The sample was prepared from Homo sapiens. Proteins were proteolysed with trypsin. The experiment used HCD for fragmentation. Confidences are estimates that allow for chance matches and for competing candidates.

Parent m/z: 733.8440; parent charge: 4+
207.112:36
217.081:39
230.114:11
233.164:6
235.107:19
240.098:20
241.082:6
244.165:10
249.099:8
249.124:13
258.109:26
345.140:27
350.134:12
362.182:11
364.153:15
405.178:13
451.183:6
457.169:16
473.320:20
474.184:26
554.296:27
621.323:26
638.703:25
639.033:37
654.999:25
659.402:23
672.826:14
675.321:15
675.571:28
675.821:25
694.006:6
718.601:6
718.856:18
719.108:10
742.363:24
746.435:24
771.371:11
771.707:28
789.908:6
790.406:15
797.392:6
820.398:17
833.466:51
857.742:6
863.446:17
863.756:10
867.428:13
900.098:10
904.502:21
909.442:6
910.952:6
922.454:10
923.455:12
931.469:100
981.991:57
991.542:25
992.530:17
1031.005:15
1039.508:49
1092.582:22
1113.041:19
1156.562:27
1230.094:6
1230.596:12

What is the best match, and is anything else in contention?
SEQEFSFDTPADRSGWTSASSWAVRK
P(correct): 99%

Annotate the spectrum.
931.469  y17²⁺
981.991  y18²⁺
833.466  y7
1039.508  y19²⁺
217.081  b2
207.112  internal FS-CO
771.707  y21³⁺ M+1
345.140  b3
1156.562  y21²⁺
621.323  y17³⁺
258.109  internal EQ
474.184  b4
654.999  y18³⁺
991.542  y9
742.363  y20³⁺
746.435  y6
659.402  y5
1092.582  y10
904.502  y8
473.320  y4
240.098  internal EQ-H2O
235.107  internal FS
1113.041  y20²⁺
820.398  y22³⁺
1031.005  y19-NH3²⁺
364.153  internal EFS
405.178  internal QEF
1230.596  y22²⁺ M+1
350.134  internal SFD
771.371  y21³⁺
230.114  internal EQ-CO
922.454  y17-H2O²⁺
789.908  y14²⁺
451.183  internal SFDT
1230.094  y22²⁺

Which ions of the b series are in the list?
b2, b3 and b4.

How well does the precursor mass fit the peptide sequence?
Error in ppm: +1.5 (calculated m/z 733.8429).

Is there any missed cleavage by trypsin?
The peptide has 2, after R13 and R25.

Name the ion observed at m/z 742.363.
The peak at m/z 742.363 is y20³⁺: the last 20 residues (FDTPADRSGWTSASSWAVRK), charge 3+.